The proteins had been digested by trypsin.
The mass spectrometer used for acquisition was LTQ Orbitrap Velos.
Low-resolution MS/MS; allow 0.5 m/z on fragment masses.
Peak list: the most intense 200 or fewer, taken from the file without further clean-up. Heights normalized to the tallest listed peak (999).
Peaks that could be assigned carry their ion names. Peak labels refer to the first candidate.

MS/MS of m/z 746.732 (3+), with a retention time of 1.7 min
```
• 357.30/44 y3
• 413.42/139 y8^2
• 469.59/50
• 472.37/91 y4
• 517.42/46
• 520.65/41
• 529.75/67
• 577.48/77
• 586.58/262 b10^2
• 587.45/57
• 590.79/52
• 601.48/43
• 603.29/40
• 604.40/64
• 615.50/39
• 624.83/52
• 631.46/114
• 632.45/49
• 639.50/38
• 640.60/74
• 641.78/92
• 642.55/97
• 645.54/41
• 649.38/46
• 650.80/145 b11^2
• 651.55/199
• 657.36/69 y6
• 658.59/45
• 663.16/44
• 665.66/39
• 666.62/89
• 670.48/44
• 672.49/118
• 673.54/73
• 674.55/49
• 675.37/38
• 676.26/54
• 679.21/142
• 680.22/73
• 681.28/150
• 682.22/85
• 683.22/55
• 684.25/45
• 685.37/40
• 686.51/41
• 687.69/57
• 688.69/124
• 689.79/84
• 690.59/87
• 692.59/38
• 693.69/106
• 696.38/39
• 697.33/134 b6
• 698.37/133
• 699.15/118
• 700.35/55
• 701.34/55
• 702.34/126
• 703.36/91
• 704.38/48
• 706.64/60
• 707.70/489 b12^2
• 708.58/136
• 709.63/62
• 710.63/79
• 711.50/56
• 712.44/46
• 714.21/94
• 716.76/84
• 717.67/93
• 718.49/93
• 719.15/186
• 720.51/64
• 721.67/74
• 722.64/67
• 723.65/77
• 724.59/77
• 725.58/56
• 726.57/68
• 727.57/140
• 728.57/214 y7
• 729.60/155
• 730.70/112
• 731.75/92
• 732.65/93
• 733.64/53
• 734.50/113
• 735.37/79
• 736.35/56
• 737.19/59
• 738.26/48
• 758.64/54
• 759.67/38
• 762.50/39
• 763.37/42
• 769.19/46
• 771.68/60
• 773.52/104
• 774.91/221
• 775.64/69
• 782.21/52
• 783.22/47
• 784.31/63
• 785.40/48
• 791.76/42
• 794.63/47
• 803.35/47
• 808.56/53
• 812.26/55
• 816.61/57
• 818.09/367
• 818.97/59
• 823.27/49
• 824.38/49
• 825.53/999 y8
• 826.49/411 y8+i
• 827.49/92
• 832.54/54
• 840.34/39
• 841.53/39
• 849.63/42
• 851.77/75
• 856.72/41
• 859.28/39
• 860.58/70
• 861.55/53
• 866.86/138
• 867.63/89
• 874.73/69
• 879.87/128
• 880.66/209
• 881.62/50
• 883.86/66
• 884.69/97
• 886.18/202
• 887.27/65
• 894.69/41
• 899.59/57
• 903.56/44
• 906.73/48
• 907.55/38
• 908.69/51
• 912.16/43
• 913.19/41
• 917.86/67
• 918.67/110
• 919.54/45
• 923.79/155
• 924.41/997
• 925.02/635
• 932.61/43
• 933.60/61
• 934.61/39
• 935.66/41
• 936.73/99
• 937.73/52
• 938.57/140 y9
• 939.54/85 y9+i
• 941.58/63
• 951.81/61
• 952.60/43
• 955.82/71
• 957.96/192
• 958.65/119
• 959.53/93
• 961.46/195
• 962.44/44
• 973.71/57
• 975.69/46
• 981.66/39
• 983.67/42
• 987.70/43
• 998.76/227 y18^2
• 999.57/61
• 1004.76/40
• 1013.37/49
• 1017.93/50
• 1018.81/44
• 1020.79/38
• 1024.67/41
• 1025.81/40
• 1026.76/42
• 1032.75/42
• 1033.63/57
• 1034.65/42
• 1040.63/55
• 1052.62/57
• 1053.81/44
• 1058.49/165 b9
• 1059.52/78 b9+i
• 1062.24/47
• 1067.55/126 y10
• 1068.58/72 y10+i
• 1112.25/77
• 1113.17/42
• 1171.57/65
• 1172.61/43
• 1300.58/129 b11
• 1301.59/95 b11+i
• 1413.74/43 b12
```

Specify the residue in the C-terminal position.
That is lysine (K).

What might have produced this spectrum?
ELPEDIYVVIEIPANADPIK
Est. probability: 99%
Alternative assignments: none

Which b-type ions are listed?
b6, b9, b10, b11 and b12.

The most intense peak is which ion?
m/z 825.53 is due to y8, that is, the last 8 residues (PANADPIK), charge 1+.